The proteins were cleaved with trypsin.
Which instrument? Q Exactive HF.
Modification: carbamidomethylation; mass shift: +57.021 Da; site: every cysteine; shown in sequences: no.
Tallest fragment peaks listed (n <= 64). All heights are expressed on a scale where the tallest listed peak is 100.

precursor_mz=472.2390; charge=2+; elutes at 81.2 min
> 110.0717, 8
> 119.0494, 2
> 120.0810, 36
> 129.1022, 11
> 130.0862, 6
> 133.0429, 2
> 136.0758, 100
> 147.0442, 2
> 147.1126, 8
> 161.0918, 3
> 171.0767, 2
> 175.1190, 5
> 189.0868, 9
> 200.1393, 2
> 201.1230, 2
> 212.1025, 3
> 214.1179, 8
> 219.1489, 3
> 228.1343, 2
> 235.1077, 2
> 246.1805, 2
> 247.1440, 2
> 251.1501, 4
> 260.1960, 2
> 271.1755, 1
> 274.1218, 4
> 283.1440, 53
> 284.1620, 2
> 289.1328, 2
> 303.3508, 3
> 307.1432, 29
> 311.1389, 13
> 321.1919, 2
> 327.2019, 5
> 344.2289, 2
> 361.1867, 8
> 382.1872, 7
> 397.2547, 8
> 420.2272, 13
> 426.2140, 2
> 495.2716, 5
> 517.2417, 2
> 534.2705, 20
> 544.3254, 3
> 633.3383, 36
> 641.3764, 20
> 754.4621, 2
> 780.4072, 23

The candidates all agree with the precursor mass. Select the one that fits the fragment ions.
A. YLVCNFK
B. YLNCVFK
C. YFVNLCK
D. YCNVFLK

YFVNLCK, choice C.

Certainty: 0.99
Marked peaks: 136.08 [imm Y] | 283.14 [a(2)] | 120.08 [imm F] | 633.34 [y(5)] | 307.14 [y(2)] | 780.41 [y(6)] | 534.27 [y(4)] | 311.14 [b(2)] | 420.23 [y(3)] | 129.10 [y(1)-H2O] | 214.12 [VN internal] | 361.19 [FVN internal] | 147.11 [y(1)] | 130.09 [y(1)-NH3] | 327.20 [VNL internal] | 274.12 [LC internal] | 219.15 [FV-CO internal] | 289.13 [y(2)-H2O] | 517.24 [y(4)-NH3] | 200.14 [NL-CO internal] | 247.14 [FV internal] | 228.13 [NL internal] | 133.04 [imm C(cam)]